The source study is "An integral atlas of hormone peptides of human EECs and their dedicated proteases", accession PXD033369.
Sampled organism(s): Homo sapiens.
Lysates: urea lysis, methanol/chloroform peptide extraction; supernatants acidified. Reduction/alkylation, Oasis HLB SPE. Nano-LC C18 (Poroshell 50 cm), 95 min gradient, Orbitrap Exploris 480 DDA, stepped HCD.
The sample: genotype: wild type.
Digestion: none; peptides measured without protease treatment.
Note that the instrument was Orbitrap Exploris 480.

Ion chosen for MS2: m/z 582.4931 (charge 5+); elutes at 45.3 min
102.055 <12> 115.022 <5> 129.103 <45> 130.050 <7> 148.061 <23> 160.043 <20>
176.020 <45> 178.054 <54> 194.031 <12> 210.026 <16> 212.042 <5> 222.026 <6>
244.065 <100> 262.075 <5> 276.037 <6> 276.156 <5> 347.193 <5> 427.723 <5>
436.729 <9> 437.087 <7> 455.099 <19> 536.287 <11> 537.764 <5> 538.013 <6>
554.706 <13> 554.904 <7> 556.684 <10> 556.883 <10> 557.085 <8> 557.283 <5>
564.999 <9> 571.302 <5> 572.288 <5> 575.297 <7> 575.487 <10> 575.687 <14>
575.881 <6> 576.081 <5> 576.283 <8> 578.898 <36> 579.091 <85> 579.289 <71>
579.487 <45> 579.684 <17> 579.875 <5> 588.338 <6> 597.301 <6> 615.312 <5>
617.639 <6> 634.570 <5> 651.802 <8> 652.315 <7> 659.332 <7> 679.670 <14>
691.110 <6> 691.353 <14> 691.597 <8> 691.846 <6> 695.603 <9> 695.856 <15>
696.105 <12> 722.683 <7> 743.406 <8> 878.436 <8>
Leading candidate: EERLSKEWEDSKRWSKMDQLAKE [0.90]
Molecular formula: C125H198N36O42S
Bonds covered: 10 of 22
Protein match: Chromogranin-A (CHGA, P10645)
Protein positions: 329-351
Neutral mass: 2907.429 Da
Peak annotations:
m/z 102.06: a1
m/z 130.05: y1-18
m/z 148.06: y1
m/z 276.16: y2
m/z 347.19: y3
m/z 427.72: b7-18(2+)
m/z 436.73: b7(2+)
m/z 536.29: y13(3+)
m/z 556.68: y22(5+)
m/z 556.88: y22(5+) M+1
m/z 557.09: y22(5+) M+2
m/z 557.28: y22(5+) M+3
m/z 579.09: precursor-17(5+)
m/z 579.29: precursor-17(5+) M+1
m/z 579.49: precursor-17(5+) M+2
m/z 579.68: precursor-17(5+) M+3
m/z 588.34: y5
m/z 597.30: b5-18
m/z 615.31: b5
m/z 617.64: y15(3+)
m/z 651.80: b10(2+)
m/z 679.67: y16(3+)
m/z 722.68: y17(3+)
m/z 743.41: b6
m/z 878.44: b21(3+)